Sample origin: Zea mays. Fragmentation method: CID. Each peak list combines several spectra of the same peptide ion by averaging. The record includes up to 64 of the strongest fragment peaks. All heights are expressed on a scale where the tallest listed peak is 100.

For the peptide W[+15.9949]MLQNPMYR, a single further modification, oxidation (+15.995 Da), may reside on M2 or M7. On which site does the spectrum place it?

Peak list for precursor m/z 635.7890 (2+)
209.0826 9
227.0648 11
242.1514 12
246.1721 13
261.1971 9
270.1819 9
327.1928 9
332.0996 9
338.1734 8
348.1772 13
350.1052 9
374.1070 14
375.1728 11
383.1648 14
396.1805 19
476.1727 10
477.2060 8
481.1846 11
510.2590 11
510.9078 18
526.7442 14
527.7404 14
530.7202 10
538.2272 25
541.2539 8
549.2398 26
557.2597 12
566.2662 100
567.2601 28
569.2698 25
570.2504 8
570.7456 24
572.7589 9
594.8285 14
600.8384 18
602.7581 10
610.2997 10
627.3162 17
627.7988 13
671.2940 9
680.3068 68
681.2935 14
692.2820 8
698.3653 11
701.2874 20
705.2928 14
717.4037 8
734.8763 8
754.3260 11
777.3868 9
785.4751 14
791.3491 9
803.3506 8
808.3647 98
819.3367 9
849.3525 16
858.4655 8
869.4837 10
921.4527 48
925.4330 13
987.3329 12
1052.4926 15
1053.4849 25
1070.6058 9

Localization to M2 is in line with y(4) at 566.2662, y(5) at 680.3068 and y(6) at 808.3647; localization to M7 is not. The modification lies on M2, hence W[+15.9949]M[+15.9949]LQNPMYR.

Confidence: confident, 99%
Fragment matches:
* 566.2662 = y(4)
* 808.3647 = y(6)
* 680.3068 = y(5)
* 921.4527 = y(7)
* 567.2601 = y(4) isotope
* 549.2398 = y(4)-NH3
* 705.2928 = b(5)
* 332.0996 = b(2)-H2O
* 350.1052 = b(2)
* 791.3491 = y(6)-NH3
* 338.1734 = y(2)